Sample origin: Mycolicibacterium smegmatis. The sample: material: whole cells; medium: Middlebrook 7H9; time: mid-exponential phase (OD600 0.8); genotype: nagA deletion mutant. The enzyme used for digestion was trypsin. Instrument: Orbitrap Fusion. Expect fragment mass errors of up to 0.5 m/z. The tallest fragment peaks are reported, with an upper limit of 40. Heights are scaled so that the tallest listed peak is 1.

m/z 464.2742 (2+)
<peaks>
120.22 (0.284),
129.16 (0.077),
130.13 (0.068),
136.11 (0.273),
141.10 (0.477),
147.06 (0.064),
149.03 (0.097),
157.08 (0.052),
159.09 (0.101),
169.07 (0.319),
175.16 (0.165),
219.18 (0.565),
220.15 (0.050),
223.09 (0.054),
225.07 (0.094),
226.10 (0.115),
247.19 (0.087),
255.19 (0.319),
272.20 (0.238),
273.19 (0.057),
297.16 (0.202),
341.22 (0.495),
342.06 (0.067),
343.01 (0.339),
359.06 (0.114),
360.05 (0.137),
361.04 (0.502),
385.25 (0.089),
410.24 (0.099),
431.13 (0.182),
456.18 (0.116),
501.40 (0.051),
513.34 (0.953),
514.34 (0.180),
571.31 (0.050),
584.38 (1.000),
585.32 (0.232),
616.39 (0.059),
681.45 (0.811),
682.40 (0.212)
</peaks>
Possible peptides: {"FVPAGAIPR": "99%"}
Mods: none
Molecular formula: C44H70N12O10
Mass error: +0.1 ppm
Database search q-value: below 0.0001
From protein: Acyl-AMP synthetase (MSMEI_3384, I7G1Y7)
Location: 588-596
Residues whose order the peaks leave open: F1-V2, G5-A6
Fragment matches:
175.16  y1
272.20  y2
385.25  y3
513.34  y5
584.38  y6
681.45  y7
341.22  y7²⁺
247.19  b2
157.08  y1-H2O
255.19  y2-NH3
219.18  a2
514.34  y5 M+1
585.32  y6 M+1
682.40  y7 M+1